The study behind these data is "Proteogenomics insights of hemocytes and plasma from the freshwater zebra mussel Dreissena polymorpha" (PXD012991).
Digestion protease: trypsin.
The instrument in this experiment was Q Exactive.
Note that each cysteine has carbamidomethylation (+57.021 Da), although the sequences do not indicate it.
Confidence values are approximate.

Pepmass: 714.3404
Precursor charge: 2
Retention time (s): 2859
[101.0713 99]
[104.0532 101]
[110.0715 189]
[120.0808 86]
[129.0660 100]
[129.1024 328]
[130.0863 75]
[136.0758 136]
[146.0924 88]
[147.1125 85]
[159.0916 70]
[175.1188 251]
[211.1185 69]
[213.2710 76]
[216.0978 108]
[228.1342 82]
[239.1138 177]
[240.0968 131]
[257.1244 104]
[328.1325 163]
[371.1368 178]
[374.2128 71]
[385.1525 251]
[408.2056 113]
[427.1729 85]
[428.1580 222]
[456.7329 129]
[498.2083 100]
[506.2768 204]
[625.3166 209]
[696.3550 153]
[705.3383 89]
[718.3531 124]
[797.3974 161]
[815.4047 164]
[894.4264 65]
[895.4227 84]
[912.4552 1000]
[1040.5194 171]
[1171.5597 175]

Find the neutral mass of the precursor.
With 1.00728 as the proton mass, (m/z − 1.00728) × 2 = 1426.666 Da.

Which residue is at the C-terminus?
Arginine (R).

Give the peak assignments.
y1 at 175.1188, y4 at 506.2768, y6 at 718.3531, y7 at 815.4047, y7²⁺ at 408.2056, y8 at 912.4552, y8²⁺ at 456.7329, y10 at 1040.5194, y11 at 1171.5597, b2 at 257.1244, y7-H2O at 797.3974, b2-H2O at 239.1138, b2-NH3 at 240.0968, b3-NH3 at 371.1368, b4-H2O at 427.1729, b4-NH3 at 428.1580, b5-H2O at 498.2083, a1 at 101.0713, p-H2O²⁺ at 705.3383, GA internal at 129.0660, M immonium at 104.0532

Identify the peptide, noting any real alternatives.
QQMGAPPPDSLMR, 99%

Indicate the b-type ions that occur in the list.
b2.

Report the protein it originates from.
RRM domain-containing protein (DPMN_046168, A0A9D4D5G6), residues 393 to 405.

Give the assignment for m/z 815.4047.
Identity of m/z 815.4047: y7 - the last 7 residues (PPDSLMR), charge 1+.